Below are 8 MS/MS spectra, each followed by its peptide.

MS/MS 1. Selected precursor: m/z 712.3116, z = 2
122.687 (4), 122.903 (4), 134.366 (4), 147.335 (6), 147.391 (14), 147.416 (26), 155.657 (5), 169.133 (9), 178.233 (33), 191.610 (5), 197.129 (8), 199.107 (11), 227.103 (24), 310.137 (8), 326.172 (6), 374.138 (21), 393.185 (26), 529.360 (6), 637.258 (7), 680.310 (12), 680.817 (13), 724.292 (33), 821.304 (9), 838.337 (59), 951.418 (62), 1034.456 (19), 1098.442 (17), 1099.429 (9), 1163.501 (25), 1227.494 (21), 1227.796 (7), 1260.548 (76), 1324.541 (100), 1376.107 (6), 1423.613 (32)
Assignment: VPEM[Oxidation]LNSEDW[Dioxidation]R
P(correct): 90%
Mass error: +0.1 ppm
Fragment annotation: 393.19 y2, 637.26 y4, 724.29 y5, 838.34 y6, 951.42 y7, 1098.44 y8, 1227.49 y9, 1324.54 y10, 197.13 b2, 326.17 b3, 821.30 y6-NH3, 1034.46 y8-CH4SO, 1163.50 y9-CH4SO, 1260.55 y10-CH4SO, 169.13 a2, 680.31 p-CH4SO++, 1423.61 p, 199.11 int PE-CO, 227.10 int PE, 374.14 int PEM[Oxidation], 680.82 p-CH4SO++ isotope

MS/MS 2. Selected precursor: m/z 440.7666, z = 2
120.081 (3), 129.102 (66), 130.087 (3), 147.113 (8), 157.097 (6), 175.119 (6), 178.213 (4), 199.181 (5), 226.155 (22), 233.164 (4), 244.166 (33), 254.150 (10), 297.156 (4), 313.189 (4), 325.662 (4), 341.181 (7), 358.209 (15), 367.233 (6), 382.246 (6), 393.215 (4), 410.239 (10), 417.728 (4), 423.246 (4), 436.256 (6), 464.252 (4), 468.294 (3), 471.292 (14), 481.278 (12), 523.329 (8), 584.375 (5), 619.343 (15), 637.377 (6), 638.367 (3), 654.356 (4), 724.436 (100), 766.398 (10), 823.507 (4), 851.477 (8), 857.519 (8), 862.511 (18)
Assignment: GVGT[Dehydrated]IINPK
P(correct): 90%
Mass error: +1.0 ppm
Fragment annotation: 147.11 y1, 244.17 y2, 358.21 y3, 471.29 y4, 584.38 y5, 724.44 y7, 823.51 y8, 157.10 b2, 297.16 b4, 410.24 b5, 523.33 b6, 130.09 y1-NH3, 226.16 y2-H2O, 341.18 y3-NH3, 129.10 a2, 382.25 a5, 254.15 int GT[Dehydrated]I, 367.23 int GT[Dehydrated]II

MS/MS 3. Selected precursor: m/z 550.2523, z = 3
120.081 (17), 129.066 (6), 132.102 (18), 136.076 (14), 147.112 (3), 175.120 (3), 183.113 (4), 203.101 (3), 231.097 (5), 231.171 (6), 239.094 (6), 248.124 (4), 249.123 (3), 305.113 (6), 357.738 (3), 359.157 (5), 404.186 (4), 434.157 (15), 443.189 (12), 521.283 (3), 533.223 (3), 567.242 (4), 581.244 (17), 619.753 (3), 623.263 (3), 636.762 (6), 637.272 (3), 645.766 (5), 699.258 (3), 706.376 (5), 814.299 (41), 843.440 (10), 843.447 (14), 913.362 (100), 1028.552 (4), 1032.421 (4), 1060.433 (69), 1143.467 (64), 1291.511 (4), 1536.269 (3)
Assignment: THHYC[Carbamidomethyl]DVFTEQVL
P(correct): 99%
Mass error: -0.0 ppm; Taxon: Trichoplusia ni; Cleavage: one end was not made by the enzyme
Fragment annotation: 132.10 y1, 231.17 y2, 814.30 b6, 913.36 b7, 1060.43 b8, 581.24 b9++, 645.77 b10++, 1143.47 b9-H2O, 636.76 b10-H2O++, 203.10 int TE-CO, 231.10 int TE, 249.12 int FT, 359.16 int TEQ, 120.08 immonium F, 136.08 immonium Y

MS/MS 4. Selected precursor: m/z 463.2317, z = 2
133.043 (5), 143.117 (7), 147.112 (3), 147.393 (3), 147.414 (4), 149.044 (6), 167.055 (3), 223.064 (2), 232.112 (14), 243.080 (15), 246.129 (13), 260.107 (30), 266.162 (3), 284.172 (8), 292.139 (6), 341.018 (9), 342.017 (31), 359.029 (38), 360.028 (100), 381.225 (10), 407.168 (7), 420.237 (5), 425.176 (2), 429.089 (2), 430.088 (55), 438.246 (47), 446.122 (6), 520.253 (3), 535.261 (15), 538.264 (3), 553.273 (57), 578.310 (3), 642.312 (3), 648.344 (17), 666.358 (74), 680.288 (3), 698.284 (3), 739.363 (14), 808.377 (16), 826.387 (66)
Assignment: VC[Carbamidomethyl]LN[Deamidated]GPHK
P(correct): 99%
Mass error: +0.1 ppm
Fragment annotation: 147.11 y1, 284.17 y2, 381.23 y3, 438.25 y4, 553.27 y5, 666.36 y6, 826.39 y7, 260.11 b2, 266.16 y2-H2O, 420.24 y4-H2O, 232.11 a2, 292.14 int GPH, 407.17 int N[Deamidated]GPH, 133.04 immonium C(cam)

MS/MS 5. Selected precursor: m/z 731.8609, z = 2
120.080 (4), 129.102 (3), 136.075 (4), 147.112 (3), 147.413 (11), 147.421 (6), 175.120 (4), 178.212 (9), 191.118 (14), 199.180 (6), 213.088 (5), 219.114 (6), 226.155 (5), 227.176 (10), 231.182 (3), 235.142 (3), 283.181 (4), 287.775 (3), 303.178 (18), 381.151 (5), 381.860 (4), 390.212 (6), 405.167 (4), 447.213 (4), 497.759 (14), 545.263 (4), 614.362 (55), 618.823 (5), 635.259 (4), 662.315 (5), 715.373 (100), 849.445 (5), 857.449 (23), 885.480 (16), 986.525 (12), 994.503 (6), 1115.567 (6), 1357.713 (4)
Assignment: AFEETGIPVTN[Deamidated]QR
P(correct): 98%
Mass error: -1.9 ppm; Taxon: Trichoplusia ni
Fragment annotation: 175.12 y1, 303.18 y2, 715.37 y6, 885.48 y8, 986.53 y9, 1115.57 y10, 219.11 b2, 635.26 b6, 191.12 a2, 120.08 immonium F

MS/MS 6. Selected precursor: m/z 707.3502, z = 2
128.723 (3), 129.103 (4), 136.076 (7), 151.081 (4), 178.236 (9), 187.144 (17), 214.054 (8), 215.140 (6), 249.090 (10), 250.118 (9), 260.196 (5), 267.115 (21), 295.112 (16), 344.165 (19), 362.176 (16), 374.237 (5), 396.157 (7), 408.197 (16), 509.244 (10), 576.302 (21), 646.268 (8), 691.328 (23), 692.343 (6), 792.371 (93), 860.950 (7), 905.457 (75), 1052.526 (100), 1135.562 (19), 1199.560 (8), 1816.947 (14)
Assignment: LTM[Oxidation]FLTDSN[Deamidated]NIK
P(correct): 90%
Close rivals: LTM[Oxidation]FLTDSNN[Deamidated]IK, 10%
Localization is not certain.
Mass error: +0.1 ppm; Taxon: Trichoplusia ni
Fragment annotation (first sequence): 260.20 y2, 374.24 y3, 576.30 y5, 691.33 y6, 792.37 y7, 905.46 y8, 1052.53 y9, 1199.56 y10, 215.14 b2, 362.18 b3, 509.24 b4, 129.10 y1-H2O, 1135.56 y10-CH4SO, 344.17 b3-H2O, 187.14 a2, 249.09 int TM[Oxidation], 267.12 int M[Oxidation]F-CO, 295.11 int M[Oxidation]F, 396.16 int TM[Oxidation]F, 408.20 int M[Oxidation]FL

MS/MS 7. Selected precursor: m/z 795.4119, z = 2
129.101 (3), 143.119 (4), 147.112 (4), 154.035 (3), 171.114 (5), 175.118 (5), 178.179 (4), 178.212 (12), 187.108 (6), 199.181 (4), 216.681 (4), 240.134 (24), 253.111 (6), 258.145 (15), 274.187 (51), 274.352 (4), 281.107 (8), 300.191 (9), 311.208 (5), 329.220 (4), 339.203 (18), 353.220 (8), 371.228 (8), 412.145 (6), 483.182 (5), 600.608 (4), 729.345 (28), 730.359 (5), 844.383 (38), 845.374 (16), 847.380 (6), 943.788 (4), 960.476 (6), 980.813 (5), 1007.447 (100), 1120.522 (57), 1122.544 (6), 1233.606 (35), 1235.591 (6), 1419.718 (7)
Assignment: AVSVLLYN[Deamidated]ENPDVR
P(correct): 98%
Mass error: -0.3 ppm
Fragment annotation: 175.12 y1, 274.19 y2, 729.35 y6, 844.38 y7, 1007.45 y8, 1120.52 y9, 1233.61 y10, 1419.72 y12, 171.11 b2, 258.15 b3, 240.13 b3-H2O, 339.20 b4-H2O, 143.12 a2, 187.11 int VS, 300.19 int SVL

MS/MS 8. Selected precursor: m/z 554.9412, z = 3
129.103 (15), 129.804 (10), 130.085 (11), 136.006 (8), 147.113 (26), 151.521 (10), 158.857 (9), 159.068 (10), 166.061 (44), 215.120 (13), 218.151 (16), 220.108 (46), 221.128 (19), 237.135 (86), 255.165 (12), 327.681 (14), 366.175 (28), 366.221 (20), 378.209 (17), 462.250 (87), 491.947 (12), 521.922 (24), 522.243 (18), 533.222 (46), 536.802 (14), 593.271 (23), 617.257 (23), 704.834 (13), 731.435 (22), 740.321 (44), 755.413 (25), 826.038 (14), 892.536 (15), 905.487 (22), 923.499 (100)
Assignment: VHEGSTEPATHN[Deamidated]ALAK
P(correct): 85%
Close rivals: other, 15%
Mass error: +0.5 ppm; Taxon: Trichoplusia ni
Fragment annotation: 147.11 y1, 218.15 y2, 327.68 y6++, 755.41 y7, 378.21 y7++, 923.50 y9, 462.25 y9++, 521.92 y15+++, 237.14 b2, 366.18 b3, 740.32 b7, 129.10 y1-H2O, 130.09 y1-NH3, 905.49 y9-H2O, 704.83 y14-H2O++, 593.27 b6-H2O

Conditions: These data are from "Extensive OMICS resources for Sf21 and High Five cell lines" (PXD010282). Organisms in this study: Spodoptera frugiperda and Trichoplusia ni. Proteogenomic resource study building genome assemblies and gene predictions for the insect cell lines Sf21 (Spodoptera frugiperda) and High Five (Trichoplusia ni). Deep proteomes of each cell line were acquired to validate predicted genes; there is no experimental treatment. Proteins were proteolysed with trypsin. Fragment m/z values are singly charged equivalents where a charge could be assigned, and as recorded otherwise.